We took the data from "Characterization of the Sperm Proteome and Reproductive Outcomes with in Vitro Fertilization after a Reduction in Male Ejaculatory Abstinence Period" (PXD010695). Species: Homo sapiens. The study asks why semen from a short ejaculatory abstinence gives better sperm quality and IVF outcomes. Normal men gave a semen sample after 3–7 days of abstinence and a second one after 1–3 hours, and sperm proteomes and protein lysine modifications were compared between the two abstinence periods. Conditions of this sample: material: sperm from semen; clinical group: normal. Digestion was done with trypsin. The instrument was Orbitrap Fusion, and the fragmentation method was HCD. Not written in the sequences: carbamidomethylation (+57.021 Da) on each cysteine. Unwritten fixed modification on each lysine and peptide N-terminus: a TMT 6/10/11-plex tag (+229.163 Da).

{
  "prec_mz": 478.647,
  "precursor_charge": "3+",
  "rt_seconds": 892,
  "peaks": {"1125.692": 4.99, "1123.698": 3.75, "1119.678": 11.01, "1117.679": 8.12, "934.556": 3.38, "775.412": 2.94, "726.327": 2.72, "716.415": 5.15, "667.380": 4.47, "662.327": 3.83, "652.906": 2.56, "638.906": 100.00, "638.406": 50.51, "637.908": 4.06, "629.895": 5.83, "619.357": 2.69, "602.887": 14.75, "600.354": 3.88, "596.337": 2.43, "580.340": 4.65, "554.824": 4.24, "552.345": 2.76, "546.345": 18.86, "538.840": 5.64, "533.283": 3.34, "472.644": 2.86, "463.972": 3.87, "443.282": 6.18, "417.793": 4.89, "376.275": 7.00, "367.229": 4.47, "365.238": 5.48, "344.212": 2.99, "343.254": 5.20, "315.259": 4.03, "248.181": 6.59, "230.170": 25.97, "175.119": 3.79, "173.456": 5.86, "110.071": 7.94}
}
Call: IGAETKK (good, 90%)
Elemental formula: C56[13C]12H119N12[15N]3O17; Explained intensity: 19%; Protein: Isopentenyl-diphosphate Delta-isomerase 1 (IDI1, Q13907); Species: Homo sapiens; Measured neutral mass: 1432.919 Da
Labelled peaks: y1 (376.275), y3^2 (417.793), y6^2 (546.345), b1 (343.254), b4 (600.354), a1 (315.259), prec-H2O^3 (472.644), cleaved tag (230.170)